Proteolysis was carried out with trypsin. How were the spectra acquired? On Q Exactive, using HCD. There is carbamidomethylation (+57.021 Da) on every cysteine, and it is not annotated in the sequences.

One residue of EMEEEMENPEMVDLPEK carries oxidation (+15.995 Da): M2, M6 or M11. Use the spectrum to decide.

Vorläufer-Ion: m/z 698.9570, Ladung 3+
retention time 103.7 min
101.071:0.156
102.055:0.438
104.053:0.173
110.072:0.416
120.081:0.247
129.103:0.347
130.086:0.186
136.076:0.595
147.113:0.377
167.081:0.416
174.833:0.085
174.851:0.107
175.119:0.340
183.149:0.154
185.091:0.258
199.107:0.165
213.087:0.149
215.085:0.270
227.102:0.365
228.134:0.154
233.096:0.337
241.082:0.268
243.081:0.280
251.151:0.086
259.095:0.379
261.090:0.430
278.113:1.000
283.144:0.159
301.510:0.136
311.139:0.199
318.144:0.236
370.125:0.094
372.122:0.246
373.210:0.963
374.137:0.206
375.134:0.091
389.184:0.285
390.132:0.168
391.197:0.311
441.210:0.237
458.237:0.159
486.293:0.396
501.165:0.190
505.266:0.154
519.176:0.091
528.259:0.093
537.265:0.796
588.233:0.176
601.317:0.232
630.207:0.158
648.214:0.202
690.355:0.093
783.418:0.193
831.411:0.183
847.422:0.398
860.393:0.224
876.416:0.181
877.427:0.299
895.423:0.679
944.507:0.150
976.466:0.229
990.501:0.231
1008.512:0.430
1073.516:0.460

Result: site M11, EMEEEMENPEM[+15.9949]VDLPEK. Compatible with y(9)(2+) at 537.265, y(7) at 847.422 and y(9) at 1073.516: M11. Not compatible: M6. The site that agrees with b(2) at 261.090, y(9)(2+) at 537.265 and y(9) at 1073.516 is M11 and not M2.

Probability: 0.99
Ions assigned: 147.113 is y(1) +K; 373.210 is y(3) +PE; 486.293 is y(4) +L; 601.317 is y(5) +D; 847.422 is y(7) +M[+15.9949]V; 976.466 is y(8) +E; 1073.516 is y(9) +P; 537.265 is y(9)(2+); 261.090 is b(2) +EM; 390.132 is b(3) +E; 519.176 is b(4) +E; 648.214 is b(5) +E; 129.103 is y(1)-18; 130.086 is y(1)-17; 505.266 is y(9)-64(2+); 528.259 is y(9)-18(2+); 243.081 is b(2)-18; 372.122 is b(3)-18; 501.165 is b(4)-18; 630.207 is b(5)-18; 102.055 is a(1); 233.096 is a(2); 374.137 is internal PEM[+15.9949]; 375.134 is internal MEN; 588.233 is internal PEM[+15.9949]VD; 104.053 is M immonium